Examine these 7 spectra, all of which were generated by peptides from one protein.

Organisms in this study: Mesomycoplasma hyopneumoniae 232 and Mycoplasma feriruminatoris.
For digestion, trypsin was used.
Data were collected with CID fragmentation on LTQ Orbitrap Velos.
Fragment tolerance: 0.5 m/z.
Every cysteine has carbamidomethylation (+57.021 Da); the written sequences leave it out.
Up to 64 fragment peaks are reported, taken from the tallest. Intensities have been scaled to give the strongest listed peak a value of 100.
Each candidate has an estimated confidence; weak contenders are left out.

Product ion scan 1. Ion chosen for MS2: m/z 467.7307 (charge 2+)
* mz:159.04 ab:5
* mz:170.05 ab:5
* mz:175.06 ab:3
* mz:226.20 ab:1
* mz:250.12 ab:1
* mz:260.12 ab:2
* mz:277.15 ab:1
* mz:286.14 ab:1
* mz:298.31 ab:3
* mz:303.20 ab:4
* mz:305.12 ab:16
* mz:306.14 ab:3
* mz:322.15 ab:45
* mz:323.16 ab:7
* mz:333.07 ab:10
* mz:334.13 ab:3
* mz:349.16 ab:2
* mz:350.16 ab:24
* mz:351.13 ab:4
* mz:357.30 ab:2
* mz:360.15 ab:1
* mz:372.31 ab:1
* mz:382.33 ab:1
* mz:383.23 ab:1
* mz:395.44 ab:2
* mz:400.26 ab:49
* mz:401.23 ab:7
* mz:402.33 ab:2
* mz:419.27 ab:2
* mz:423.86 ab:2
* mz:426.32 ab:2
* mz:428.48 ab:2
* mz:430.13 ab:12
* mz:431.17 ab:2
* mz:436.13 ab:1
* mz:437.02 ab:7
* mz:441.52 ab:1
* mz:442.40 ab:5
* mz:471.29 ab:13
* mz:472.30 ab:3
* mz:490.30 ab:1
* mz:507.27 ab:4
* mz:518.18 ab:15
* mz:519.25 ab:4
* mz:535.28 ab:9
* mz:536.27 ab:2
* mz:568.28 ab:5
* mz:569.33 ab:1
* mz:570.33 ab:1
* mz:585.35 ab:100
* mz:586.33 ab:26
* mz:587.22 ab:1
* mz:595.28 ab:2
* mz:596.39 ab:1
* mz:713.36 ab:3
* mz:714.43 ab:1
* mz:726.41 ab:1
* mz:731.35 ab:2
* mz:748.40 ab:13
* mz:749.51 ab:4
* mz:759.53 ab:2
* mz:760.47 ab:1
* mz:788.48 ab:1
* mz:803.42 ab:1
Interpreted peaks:
175.06  y1+ +R
303.20  y2+ +Q
400.26  y3+ +P
471.29  y4+ +A
585.35  y5+ +N
748.40  y6+ +Y
350.16  b2+ +WY
535.28  b4+ +NA
568.28  y5-NH3+
518.18  b4-NH3+
322.15  a2+
507.27  a4+
351.13  b2+ M+1
401.23  y3+ M+1
472.30  y4+ M+1
519.25  b4-NH3+ M+1
536.27  b4+ M+1
569.33  y5-NH3+ M+1
586.33  y5+ M+1
749.51  y6+ M+1
Proposed peptide: WYNAPQR, firm

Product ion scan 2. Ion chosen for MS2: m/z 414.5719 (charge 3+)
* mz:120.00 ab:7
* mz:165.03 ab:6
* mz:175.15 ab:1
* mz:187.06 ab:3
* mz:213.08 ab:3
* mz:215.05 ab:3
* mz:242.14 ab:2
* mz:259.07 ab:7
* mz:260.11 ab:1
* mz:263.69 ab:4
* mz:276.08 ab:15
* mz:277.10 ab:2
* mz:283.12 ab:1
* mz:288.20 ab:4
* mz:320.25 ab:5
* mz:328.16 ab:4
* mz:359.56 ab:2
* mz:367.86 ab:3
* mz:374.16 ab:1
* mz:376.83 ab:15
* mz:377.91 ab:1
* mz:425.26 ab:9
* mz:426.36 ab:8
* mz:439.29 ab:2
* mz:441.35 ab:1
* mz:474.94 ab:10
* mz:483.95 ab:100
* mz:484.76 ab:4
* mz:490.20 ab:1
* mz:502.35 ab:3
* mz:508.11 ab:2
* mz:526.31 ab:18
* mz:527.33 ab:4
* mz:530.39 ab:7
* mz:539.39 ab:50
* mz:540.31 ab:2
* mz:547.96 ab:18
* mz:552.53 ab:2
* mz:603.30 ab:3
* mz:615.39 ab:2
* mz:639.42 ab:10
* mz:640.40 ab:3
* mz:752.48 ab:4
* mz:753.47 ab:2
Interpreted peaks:
175.15  y1+ +R
288.20  y2+ +L
425.26  y3+ +H
526.31  y4+ +T
263.69  y4++
639.42  y5+ +L
320.25  y5++
752.48  y6+ +L
376.83  y6++
483.95  y8++ +DV
547.96  y9++ +Q
276.08  b2+ +FQ
490.20  b4+ +DV
603.30  b5+ +L
474.94  y8-H2O++
259.07  b2-NH3+
527.33  y4+ M+1
640.40  y5+ M+1
753.47  y6+ M+1
Proposed peptide: FQDVLLTHLR, firm

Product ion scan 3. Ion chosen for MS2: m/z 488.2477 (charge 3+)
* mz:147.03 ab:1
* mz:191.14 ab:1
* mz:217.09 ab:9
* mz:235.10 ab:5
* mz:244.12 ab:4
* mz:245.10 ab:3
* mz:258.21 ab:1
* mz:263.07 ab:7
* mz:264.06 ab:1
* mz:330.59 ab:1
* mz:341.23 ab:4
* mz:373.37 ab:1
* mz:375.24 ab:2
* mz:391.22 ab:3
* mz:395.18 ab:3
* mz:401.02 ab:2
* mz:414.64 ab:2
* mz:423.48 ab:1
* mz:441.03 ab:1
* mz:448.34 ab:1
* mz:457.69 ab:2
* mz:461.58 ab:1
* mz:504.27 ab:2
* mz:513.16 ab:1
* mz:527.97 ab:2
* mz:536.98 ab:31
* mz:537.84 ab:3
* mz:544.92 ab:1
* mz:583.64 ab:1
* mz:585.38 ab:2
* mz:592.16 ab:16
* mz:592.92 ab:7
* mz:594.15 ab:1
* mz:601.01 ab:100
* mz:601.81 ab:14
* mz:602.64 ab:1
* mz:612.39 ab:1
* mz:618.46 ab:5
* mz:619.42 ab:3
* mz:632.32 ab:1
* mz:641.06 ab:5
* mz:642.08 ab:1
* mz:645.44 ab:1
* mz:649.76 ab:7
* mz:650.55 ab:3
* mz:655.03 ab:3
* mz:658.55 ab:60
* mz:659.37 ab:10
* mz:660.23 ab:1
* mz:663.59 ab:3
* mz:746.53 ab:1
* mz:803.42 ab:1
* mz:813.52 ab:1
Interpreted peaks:
618.46  y5+
536.98  y9++
601.01  y10++ +Q
658.55  y11++ +D
263.07  b2+ +FD
391.22  b3+ +Q
527.97  y9-H2O++
235.10  a2+
592.16  y10-H2O++ or y10-NH3++
619.42  y5+ M+1
Proposed peptide: FDQLRGQNEVEK, firm

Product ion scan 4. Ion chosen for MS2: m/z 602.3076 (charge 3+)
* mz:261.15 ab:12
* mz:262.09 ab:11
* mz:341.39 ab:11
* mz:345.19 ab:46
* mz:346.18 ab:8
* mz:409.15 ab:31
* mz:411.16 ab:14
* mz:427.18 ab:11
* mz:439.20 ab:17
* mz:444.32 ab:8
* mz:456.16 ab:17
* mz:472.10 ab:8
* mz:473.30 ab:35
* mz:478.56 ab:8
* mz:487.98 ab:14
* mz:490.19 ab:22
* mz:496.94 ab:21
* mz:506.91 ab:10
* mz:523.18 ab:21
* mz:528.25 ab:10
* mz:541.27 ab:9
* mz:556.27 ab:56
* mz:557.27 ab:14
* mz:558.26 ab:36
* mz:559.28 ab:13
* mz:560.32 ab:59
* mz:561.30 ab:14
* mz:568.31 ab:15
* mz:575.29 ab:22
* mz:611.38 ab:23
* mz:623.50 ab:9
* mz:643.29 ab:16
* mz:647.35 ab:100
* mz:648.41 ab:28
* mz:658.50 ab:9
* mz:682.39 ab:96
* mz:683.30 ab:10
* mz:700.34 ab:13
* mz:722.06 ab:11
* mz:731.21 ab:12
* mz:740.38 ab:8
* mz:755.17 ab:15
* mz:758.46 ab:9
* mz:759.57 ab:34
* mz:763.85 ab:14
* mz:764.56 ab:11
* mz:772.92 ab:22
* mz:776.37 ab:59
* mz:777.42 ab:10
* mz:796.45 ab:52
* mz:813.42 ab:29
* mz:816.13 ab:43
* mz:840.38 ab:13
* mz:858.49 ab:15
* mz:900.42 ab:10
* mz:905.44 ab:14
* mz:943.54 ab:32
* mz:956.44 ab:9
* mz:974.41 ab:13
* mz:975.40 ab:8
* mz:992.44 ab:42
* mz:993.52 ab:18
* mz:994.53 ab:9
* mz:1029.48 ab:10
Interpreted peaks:
345.19  y3+ +GLR
473.30  y4+ +Q
560.32  y5+ +S
647.35  y6+ +S
776.37  y7+ +E
905.44  y8+ +E
992.44  y9+ +S
496.94  y9++
658.50  y12++ +LPL
772.92  y14++ +DN
261.15  b2+ +LF
490.19  b4+ +DN
700.34  b6+ +LP
813.42  b7+ +L
900.42  b8+ +S
1029.48  b9+ +E
623.50  b11++ +ES
759.57  b14++ +SQG
816.13  b15++ +L
472.10  b4-H2O+
796.45  b7-NH3+
575.29  a5+
561.30  y5+ M+1
648.41  y6+ M+1
777.42  y7+ M+1
993.52  y9+ M+1
Proposed peptide: LFDNLPLSEESSQGLR, firm

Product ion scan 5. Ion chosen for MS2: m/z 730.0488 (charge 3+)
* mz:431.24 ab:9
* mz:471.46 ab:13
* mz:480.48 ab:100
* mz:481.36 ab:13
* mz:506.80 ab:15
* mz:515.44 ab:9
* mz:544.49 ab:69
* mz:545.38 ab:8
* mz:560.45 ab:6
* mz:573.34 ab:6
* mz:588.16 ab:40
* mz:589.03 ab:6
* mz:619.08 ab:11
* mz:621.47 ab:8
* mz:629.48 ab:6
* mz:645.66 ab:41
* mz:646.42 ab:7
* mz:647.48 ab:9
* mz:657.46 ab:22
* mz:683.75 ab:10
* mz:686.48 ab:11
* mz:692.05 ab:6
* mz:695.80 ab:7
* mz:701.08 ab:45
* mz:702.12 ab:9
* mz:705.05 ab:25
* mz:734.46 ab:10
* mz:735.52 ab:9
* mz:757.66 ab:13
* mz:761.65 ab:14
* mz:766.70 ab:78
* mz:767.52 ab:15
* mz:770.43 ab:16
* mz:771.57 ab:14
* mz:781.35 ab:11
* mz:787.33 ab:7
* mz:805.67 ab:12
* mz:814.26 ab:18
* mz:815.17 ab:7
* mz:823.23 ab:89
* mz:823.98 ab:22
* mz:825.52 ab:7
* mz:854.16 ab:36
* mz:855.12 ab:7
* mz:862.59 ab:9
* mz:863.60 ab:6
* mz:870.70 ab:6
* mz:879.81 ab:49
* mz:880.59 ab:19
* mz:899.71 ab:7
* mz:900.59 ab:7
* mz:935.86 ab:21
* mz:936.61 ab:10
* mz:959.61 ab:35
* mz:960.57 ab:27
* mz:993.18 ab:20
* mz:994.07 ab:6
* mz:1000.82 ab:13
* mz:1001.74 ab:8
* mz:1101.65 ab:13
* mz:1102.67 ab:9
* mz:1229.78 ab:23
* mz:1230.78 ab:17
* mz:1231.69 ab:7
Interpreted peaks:
560.45  y5+
647.48  y6+ +S
734.46  y7+ +S
862.59  y9+ +GA
959.61  y10+ +P
480.48  y10++
588.16  y12++ +SK
645.66  y13++ +D
766.70  y15++ +LE
823.23  y16++ +L
879.81  y17++ +I
1000.82  y19++ +EI
431.24  b4+
657.46  b6+ +IL
770.43  b7+ +L
899.71  b8+ +E
1101.65  b10+ +DS
1229.78  b11+ +K
471.46  y10-H2O++
757.66  y15-H2O++
870.70  y17-H2O++
544.49  y11++ or b5+
701.08  y14-H2O++ or y20+++
863.60  y9+ M+1
960.57  y10+ M+1
1102.67  b10+ M+1
1230.78  b11+ M+1
Proposed peptide: STEIILLEDSKPGASSSPQTK, firm

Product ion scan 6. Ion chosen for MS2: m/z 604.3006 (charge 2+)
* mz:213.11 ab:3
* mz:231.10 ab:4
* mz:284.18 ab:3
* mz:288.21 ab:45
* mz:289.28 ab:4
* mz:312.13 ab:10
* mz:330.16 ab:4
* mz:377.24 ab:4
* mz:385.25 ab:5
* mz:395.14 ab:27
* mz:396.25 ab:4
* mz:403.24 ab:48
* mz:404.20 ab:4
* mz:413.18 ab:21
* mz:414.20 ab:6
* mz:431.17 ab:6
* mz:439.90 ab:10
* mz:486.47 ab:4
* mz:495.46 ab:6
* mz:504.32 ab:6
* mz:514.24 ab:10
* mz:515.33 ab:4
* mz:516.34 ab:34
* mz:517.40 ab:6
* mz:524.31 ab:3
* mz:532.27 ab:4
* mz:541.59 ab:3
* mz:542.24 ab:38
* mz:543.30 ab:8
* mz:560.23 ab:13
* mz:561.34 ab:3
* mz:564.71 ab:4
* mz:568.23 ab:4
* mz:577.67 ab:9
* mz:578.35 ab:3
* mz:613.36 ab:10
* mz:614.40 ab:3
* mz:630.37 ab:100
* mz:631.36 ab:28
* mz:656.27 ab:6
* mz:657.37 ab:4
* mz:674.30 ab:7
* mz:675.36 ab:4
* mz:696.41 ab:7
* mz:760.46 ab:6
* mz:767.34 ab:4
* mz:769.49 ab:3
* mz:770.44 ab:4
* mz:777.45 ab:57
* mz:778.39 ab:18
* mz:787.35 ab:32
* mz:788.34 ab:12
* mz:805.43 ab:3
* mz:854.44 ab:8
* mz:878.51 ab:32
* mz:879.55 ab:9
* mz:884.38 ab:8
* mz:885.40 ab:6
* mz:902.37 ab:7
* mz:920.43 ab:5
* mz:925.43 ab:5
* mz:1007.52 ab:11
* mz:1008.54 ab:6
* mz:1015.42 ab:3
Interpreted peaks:
288.21  y2+ +IR
403.24  y3+ +D
516.34  y4+ +L
630.37  y5+ +N
777.45  y6+ +F
878.51  y7+ +T
439.90  y7++
1007.52  y8+ +E
504.32  y8++
330.16  b3+ +EAE
431.17  b4+ +T
578.35  b5+ +F
805.43  b7+ +NL
920.43  b8+ +D
385.25  y3-H2O+
613.36  y5-NH3+
760.46  y6-NH3+
312.13  b3-H2O+
413.18  b4-H2O+
560.23  b5-H2O+
674.30  b6-H2O+
787.35  b7-H2O+
902.37  b8-H2O+
1015.42  b9-H2O+
404.20  y3+ M+1
517.40  y4+ M+1
561.34  b5-H2O+ M+1
614.40  y5-NH3+ M+1
631.36  y5+ M+1
778.39  y6+ M+1
879.55  y7+ M+1
1008.54  y8+ M+1
Proposed peptide: EAETFNLDIR, firm

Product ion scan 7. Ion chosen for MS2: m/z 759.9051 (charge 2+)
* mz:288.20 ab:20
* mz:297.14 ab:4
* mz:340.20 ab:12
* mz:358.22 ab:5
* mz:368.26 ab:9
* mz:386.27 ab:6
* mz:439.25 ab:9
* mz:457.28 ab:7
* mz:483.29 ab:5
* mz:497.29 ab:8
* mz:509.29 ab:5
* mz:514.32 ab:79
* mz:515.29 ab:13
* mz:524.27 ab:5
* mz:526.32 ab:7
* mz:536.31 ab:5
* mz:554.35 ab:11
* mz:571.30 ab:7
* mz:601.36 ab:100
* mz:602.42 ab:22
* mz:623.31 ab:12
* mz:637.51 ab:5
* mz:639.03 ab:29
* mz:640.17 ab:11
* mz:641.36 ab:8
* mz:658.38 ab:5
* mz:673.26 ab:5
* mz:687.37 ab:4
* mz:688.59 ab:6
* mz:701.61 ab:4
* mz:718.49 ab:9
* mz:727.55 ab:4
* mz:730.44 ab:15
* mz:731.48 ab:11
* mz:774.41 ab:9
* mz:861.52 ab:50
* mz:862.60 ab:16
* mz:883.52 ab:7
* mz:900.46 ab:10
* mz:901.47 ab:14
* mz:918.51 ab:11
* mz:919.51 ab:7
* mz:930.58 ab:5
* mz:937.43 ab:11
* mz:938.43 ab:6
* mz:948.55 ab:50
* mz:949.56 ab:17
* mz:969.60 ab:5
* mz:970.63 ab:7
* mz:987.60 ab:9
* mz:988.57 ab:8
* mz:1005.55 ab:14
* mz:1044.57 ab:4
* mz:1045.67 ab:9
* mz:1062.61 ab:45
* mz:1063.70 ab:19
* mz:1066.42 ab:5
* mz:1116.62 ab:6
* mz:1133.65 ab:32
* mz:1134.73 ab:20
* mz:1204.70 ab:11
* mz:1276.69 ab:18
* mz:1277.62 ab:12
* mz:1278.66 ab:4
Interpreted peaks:
288.20  y2+ +IR
514.32  y4+ +PE
601.36  y5+ +S
861.52  y7+ +IF
948.55  y8+ +S
1062.61  y9+ +N
1133.65  y10+ +A
1204.70  y11+ +A
386.27  b5+
457.28  b6+ +A
571.30  b7+ +N
658.38  b8+ +S
918.51  b10+ +IF
1005.55  b11+ +S
497.29  y4-NH3+
730.44  y6-H2O+
930.58  y8-H2O+
1044.57  y9-H2O+
1116.62  y10-NH3+
297.14  b4-H2O+
368.26  b5-H2O+
439.25  b6-H2O+
554.35  b7-NH3+
900.46  b10-H2O+
901.47  b10-NH3+
987.60  b11-H2O+
358.22  a5+
515.29  y4+ M+1
602.42  y5+ M+1
862.60  y7+ M+1
919.51  b10+ M+1
949.56  y8+ M+1
1063.70  y9+ M+1
1134.73  y10+ M+1
Proposed peptide: VGASAANSIFSPEIR, good

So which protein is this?
P110 membrane protein (p110, Q600G1, Mesomycoplasma hyopneumoniae).

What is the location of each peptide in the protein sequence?
FQDVLLTHLR (199-208), FDQLRGQNEVEK (469-480), VGASAANSIFSPEIR (735-749), WYNAPQR (1014-1020), LFDNLPLSEESSQGLR (1107-1122), STEIILLEDSKPGASSSPQTK (1239-1259), EAETFNLDIR (1266-1275).

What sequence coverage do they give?
Sequence coverage is 6% (91 of 1410 residues).